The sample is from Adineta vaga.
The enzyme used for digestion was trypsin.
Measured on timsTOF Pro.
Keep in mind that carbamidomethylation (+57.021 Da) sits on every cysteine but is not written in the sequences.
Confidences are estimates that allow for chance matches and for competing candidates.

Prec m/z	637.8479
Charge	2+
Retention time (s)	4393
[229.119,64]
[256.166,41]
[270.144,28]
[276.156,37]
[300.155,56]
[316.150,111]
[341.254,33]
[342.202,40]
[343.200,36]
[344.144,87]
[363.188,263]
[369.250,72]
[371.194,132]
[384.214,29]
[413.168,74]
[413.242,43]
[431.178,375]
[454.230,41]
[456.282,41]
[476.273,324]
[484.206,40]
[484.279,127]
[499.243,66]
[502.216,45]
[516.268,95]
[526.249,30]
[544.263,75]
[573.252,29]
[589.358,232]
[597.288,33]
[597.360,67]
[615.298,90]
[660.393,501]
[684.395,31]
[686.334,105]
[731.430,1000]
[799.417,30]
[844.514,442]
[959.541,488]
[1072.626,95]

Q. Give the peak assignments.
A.
y2: 276.156
y3: 363.188
y4: 476.273
y5: 589.358
y6: 660.393
y7: 731.430
y8: 844.514
y9: 959.541
y10: 1072.626
b3: 316.150
b4: 431.178
b5: 544.263
b6: 615.298
b7: 686.334
b8: 799.417
b4-H2O: 413.168
b5-H2O: 526.249
b6-H2O: 597.288
a5: 516.268
int(DL): 229.119
int(LAA): 256.166
int(DLA): 300.155
int(LDL): 342.202
int(DLD): 344.144
int(LAAI): 369.250
int(DLAA): 371.194
int(LDLA): 413.242

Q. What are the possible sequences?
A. SDLDLAAIISEK
Posterior probability: 0.99

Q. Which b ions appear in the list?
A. b3, b4, b5, b6, b7 and b8.

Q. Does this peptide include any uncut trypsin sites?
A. No, none.

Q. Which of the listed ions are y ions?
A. y2, y3, y4, y5, y6, y7, y8, y9 and y10.

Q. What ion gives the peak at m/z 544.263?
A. Peak at m/z 544.263, assigned b5: the first 5 residues (SDLDL), charge 1+.